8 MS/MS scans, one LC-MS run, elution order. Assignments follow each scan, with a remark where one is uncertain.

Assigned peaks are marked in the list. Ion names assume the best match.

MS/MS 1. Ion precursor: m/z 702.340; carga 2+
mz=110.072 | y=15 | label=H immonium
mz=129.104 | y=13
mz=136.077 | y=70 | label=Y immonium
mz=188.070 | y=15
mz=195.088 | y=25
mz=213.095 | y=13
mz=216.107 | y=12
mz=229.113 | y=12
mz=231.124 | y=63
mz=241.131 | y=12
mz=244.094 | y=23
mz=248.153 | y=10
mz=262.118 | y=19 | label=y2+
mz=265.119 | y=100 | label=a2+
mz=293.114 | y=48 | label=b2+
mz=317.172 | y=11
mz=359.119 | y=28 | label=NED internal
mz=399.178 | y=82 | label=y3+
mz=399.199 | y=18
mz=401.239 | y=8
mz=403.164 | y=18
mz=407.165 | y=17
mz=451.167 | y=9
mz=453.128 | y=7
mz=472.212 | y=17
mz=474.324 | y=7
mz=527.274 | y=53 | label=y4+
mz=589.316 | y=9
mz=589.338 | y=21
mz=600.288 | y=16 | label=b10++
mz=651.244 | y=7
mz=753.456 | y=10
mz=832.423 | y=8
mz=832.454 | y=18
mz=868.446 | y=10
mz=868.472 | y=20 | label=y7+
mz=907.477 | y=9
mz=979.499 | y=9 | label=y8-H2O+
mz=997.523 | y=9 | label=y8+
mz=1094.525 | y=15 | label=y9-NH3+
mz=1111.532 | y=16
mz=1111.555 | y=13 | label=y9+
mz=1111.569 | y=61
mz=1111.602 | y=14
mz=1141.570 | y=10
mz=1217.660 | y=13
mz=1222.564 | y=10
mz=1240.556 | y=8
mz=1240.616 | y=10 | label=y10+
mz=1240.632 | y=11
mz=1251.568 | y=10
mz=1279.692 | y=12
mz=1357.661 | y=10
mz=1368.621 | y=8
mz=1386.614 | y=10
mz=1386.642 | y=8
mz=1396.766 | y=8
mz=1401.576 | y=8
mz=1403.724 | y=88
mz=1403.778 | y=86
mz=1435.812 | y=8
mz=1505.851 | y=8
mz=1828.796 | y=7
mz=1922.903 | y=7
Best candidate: YENEDLIKHGW
Conf.: confident
Taxon: Homo sapiens

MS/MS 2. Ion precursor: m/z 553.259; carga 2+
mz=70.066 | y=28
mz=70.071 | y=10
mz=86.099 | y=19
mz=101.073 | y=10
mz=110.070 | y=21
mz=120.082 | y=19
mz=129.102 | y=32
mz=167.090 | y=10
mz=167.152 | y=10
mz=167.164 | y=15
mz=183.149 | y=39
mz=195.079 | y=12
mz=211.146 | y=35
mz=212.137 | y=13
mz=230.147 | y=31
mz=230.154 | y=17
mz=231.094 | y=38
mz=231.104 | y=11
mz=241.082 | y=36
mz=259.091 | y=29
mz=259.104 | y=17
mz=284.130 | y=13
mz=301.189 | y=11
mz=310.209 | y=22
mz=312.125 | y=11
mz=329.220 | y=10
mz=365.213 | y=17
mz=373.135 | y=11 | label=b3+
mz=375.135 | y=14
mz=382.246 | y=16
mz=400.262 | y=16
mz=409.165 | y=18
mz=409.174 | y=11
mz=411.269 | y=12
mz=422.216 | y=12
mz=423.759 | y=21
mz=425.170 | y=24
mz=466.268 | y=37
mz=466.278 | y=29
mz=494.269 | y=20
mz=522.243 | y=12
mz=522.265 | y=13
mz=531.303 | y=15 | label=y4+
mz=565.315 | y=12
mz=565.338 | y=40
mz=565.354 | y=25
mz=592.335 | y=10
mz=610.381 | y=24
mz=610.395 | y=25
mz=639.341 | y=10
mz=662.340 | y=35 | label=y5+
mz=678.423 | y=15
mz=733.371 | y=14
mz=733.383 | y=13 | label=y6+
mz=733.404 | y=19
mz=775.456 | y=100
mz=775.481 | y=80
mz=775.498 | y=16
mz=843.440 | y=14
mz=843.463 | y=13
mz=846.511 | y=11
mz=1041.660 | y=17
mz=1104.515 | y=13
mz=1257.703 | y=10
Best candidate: DEQAMARVW
Conf.: likely
Probable co-eluting peptide: EEAPLVTKAF, charge 2, m/z 552.80; its peaks: b2+ 259.09, y4+ 466.27, y5+ 565.34, y6+ 678.42, y8+ 846.51

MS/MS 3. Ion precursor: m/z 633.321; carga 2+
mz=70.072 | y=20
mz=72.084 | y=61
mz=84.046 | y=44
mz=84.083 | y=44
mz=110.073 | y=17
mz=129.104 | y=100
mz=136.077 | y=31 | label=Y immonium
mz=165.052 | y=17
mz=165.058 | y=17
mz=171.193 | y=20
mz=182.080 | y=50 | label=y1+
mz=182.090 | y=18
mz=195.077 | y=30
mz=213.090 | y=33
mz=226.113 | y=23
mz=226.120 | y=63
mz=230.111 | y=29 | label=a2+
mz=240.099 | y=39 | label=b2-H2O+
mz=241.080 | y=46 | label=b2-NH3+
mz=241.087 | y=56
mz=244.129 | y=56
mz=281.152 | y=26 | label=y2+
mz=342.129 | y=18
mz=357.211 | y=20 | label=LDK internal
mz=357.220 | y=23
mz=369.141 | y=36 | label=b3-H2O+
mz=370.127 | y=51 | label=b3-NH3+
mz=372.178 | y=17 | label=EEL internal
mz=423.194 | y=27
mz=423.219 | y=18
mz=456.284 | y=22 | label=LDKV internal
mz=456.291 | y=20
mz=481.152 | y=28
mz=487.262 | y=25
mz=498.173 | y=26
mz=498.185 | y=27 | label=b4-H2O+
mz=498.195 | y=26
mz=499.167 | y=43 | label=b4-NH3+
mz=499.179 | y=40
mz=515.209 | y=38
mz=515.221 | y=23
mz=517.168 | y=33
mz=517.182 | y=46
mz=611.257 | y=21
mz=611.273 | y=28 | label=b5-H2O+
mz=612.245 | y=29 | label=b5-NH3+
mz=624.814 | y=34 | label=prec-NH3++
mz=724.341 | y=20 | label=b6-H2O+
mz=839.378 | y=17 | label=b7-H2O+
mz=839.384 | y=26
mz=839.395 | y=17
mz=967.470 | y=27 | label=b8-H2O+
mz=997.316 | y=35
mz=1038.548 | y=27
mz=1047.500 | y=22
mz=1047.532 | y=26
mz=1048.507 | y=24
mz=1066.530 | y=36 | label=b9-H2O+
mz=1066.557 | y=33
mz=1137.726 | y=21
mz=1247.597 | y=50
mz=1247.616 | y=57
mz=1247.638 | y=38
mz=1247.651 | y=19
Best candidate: QEEELLDKVY
Conf.: possible

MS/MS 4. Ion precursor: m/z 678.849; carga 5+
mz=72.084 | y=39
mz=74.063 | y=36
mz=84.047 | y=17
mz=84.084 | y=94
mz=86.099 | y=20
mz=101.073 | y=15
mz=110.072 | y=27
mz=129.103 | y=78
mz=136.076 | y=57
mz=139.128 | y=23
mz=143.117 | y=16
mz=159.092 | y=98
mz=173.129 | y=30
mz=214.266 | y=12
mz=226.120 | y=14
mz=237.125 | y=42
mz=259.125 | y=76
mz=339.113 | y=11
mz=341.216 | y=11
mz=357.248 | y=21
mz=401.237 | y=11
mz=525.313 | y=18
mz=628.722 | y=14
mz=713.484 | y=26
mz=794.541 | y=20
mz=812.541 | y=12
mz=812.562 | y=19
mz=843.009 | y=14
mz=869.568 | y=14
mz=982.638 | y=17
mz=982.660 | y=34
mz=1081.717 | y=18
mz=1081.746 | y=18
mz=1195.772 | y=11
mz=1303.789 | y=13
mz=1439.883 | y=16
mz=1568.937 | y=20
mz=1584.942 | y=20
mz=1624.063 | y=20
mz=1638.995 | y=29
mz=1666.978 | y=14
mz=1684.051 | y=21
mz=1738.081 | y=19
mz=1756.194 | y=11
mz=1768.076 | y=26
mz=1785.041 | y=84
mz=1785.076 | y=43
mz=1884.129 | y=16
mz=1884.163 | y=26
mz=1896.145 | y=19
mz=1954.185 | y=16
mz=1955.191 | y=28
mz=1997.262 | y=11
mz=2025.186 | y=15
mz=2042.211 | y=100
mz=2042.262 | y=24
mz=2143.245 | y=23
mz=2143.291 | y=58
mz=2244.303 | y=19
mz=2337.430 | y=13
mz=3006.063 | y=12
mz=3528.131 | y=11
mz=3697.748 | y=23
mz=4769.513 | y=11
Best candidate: no peptide assigned

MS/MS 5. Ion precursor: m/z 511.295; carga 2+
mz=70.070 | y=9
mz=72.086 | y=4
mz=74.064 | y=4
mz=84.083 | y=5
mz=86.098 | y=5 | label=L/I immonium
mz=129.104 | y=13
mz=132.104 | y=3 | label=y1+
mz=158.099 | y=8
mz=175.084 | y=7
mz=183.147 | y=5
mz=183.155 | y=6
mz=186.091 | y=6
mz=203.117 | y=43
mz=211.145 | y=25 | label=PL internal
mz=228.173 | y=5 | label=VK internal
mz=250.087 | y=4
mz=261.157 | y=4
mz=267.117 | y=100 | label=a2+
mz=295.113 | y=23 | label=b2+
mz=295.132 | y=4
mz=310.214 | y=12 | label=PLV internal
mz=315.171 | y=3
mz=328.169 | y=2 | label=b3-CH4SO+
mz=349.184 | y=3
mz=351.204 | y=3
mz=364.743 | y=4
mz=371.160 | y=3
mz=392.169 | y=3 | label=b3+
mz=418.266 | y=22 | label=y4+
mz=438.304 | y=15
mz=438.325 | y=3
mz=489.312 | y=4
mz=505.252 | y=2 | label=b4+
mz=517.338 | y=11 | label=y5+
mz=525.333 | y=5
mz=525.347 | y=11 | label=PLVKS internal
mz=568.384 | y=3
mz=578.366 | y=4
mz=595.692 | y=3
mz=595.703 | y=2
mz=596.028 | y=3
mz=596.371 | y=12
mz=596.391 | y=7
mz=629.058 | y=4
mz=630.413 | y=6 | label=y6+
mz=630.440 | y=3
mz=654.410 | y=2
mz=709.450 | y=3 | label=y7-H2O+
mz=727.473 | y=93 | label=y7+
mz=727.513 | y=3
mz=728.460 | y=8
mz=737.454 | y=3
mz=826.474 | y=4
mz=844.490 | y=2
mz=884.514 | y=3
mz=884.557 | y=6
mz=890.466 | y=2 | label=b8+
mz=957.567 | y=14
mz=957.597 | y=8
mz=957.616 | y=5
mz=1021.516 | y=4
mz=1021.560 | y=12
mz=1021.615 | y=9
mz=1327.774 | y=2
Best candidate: M[+15.9949]FPLVKSAL
Conf.: confident
Taxon: Homo sapiens

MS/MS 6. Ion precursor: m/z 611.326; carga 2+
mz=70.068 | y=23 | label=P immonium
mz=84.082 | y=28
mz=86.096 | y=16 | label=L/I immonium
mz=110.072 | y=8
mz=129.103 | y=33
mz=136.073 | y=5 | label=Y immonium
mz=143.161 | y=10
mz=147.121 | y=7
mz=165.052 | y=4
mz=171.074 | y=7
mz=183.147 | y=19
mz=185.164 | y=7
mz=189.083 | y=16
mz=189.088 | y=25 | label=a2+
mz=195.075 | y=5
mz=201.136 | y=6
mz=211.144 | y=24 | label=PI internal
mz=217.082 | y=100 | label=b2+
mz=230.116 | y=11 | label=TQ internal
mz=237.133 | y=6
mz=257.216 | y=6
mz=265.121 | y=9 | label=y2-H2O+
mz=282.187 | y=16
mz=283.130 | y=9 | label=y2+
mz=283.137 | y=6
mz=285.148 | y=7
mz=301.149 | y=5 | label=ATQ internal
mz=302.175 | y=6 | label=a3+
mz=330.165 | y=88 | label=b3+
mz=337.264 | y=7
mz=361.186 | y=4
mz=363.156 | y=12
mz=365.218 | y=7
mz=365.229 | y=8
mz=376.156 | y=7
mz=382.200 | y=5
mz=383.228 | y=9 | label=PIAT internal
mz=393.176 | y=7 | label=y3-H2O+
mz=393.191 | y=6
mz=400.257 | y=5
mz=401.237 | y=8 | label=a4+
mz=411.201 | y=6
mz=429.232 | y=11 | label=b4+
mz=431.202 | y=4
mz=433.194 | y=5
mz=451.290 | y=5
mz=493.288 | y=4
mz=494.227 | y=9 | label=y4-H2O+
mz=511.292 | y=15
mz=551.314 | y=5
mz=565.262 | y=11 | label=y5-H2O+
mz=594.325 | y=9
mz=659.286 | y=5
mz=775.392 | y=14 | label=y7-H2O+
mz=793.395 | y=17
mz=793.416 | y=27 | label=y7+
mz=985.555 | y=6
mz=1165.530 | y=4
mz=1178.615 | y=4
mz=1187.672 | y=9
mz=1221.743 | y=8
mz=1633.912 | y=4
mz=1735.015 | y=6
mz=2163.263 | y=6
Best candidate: SELVPIATQTY
Conf.: probable
Taxon: Homo sapiens

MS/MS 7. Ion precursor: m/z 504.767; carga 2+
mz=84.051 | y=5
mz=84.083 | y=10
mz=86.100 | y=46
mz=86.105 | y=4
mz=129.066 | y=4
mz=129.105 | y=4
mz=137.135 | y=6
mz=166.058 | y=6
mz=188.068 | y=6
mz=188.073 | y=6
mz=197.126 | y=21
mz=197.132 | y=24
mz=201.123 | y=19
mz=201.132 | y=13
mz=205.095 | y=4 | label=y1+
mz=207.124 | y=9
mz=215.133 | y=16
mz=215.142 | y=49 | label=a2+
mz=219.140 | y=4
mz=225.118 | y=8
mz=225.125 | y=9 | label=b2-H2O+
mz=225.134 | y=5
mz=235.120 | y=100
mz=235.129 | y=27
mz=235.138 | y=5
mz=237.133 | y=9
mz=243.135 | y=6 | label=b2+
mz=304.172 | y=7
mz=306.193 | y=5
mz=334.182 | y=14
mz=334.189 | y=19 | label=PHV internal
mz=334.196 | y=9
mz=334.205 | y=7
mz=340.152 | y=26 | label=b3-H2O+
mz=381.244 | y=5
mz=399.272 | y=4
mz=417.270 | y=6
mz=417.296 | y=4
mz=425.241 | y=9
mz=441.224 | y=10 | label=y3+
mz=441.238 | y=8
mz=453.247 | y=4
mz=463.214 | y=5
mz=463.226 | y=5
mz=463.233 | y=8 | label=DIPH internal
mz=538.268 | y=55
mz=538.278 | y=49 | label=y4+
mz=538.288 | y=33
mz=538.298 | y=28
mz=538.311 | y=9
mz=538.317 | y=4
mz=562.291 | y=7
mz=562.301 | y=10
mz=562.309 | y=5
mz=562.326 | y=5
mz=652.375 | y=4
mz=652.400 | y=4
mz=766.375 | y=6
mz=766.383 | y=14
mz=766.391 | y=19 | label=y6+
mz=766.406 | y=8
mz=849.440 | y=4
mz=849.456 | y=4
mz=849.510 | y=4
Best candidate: EIDIPHVW
Conf.: likely

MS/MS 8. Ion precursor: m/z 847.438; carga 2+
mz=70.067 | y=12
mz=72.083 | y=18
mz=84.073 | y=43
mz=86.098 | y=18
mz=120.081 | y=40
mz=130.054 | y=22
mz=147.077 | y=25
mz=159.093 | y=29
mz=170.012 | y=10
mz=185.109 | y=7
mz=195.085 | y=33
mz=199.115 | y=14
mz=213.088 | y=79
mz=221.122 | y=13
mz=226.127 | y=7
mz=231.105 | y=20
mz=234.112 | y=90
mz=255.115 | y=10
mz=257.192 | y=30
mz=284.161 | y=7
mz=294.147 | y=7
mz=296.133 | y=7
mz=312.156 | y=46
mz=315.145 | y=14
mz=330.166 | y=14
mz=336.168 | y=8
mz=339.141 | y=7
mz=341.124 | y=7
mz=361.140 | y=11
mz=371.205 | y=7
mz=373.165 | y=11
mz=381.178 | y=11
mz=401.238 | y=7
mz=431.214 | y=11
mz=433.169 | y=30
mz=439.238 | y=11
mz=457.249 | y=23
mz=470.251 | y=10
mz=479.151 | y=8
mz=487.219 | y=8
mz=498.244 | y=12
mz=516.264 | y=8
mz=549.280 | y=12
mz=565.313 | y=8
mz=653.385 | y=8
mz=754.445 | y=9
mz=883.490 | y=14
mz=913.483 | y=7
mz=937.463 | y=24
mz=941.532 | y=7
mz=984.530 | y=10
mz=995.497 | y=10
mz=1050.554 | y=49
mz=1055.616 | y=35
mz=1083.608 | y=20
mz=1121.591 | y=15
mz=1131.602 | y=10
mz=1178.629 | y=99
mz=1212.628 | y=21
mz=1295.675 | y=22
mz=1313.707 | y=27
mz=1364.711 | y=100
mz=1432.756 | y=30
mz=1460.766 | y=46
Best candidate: no reliable match

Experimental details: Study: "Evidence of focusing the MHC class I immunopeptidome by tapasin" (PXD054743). This one is from Homo sapiens. Sample conditions: strain: LCL 721.220; material: B-lymphoblast cell line; genotype: HLA-B*44:02 with tapasin; extract: MHC class I immunoaffinity purified peptides, acid eluted; fraction: 7. Digestion enzyme: none used. Spectra from TripleTOF 5600.